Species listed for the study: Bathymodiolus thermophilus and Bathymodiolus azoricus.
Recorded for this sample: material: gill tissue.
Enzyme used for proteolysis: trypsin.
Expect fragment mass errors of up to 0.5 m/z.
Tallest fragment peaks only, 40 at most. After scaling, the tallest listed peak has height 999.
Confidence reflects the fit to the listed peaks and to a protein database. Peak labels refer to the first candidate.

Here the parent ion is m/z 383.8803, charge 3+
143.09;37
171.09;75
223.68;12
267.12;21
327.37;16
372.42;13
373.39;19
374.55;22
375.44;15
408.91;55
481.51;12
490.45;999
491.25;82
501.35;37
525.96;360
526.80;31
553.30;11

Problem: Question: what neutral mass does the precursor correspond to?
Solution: The neutral mass is 1148.619 Da, from (m/z − 1.00728) × 3.

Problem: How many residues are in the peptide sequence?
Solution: Length: 11 residues.

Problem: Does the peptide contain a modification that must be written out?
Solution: None to report.

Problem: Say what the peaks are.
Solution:
408.91,y8^2
490.45,y9^2 +Y
525.96,y10^2 +A
171.09,b2 +VA
143.09,a2

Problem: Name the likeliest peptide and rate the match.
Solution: VAYALADGNKK (prob. 0.99)

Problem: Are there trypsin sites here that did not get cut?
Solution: missed=1; after K10.

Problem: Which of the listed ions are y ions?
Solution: y8, y9 and y10.

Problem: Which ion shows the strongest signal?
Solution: The peak at m/z 490.45 comes from y9^2, that is, the last 9 residues (YALADGNKK), charge 2+.

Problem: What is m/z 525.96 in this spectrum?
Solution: m/z 525.96 is identified as y10^2, representing the last 10 residues (AYALADGNKK), charge 2+.